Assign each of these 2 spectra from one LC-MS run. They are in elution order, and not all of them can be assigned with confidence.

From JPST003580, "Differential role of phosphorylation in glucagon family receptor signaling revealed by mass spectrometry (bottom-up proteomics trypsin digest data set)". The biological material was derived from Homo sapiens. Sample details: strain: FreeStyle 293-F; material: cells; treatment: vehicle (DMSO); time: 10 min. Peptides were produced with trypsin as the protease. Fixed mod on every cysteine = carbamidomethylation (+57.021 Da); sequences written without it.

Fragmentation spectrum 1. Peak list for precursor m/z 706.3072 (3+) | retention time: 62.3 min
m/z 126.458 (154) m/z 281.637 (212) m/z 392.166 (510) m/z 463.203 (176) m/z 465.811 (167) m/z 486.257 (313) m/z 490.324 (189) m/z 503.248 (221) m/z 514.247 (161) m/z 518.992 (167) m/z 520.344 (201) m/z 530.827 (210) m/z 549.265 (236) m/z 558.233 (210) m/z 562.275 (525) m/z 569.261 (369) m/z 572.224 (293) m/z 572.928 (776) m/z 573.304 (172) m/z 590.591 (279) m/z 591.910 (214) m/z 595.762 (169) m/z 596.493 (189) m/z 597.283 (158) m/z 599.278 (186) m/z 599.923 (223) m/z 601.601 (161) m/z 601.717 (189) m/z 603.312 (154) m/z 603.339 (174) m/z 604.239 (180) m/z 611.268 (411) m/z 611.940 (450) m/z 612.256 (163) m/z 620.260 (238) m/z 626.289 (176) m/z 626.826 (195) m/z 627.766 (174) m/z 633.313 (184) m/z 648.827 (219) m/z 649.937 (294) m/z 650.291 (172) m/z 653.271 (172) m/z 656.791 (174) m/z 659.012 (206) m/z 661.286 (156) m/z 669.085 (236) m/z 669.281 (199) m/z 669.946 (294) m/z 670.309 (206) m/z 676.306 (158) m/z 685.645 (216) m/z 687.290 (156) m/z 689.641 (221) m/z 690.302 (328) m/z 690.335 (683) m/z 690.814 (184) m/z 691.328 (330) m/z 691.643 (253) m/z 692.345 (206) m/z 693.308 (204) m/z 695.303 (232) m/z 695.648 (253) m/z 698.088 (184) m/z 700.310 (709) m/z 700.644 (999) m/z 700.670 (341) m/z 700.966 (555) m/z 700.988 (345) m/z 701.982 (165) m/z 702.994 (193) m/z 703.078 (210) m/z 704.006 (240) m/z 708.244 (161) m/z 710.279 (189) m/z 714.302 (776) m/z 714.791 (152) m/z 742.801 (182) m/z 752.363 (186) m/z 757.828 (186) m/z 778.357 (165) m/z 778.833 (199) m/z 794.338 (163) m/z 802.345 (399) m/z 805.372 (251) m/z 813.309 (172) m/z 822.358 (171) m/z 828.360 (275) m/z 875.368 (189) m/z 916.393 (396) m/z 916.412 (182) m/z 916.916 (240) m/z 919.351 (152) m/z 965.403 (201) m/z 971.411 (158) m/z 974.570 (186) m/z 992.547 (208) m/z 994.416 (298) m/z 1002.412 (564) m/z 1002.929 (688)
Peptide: none found
Precursor neutral mass: 2115.900 Da

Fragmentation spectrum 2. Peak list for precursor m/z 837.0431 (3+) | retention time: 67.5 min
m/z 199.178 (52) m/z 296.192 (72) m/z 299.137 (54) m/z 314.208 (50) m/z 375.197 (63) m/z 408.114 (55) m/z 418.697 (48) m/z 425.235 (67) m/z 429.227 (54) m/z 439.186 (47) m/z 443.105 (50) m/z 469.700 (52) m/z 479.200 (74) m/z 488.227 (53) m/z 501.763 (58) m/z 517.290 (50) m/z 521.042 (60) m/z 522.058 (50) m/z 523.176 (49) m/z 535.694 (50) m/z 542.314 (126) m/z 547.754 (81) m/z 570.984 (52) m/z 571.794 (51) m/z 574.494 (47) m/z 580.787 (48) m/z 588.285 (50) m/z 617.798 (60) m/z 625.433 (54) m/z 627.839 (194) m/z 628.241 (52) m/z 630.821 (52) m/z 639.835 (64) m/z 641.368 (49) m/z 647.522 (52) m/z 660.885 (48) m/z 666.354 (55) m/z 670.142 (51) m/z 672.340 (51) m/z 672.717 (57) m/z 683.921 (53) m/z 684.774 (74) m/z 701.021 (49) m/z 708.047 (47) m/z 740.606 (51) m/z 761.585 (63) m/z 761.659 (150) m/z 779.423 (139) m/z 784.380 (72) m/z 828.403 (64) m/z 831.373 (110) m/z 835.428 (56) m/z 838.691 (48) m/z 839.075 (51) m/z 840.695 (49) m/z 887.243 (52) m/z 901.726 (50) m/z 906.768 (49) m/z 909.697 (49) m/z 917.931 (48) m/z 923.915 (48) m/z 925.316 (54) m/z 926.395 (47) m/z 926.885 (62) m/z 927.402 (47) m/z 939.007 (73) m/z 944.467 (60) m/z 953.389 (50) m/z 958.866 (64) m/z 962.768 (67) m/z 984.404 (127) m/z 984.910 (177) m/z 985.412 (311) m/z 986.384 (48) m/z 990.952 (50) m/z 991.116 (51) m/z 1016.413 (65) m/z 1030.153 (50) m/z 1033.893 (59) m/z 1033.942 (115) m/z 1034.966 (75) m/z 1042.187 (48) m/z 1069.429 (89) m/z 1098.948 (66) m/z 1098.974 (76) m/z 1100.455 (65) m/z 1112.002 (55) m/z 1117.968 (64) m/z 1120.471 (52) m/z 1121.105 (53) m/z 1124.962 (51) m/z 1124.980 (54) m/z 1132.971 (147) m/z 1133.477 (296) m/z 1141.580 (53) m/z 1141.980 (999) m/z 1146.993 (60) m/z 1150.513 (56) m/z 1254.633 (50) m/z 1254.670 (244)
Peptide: LISEVDSDGDGEISFQEFLTAAK and a calcium ion in place of two protons (+37.947 Da), position not fixed by the fragments (confidence 0.40)
Precursor neutral mass: 2508.107 Da
Ion assignments: y7 = 779.423, y10 = 1141.580, y11 = 1254.670, y11++ = 627.839, y17++ = 926.885, y18++ = 984.404, y19++ = 1033.942, y21++ = 1141.980, y21+++ = 761.659, b3 = 314.208, b5 = 542.314, y21-H2O++ = 1132.971, y21-NH3++ = 1133.477, b3-H2O = 296.192, b4-H2O = 425.235, a2 = 199.178, p-NH3+++ = 831.373, y18++ 13C = 984.910, y18++ 13C2 = 985.412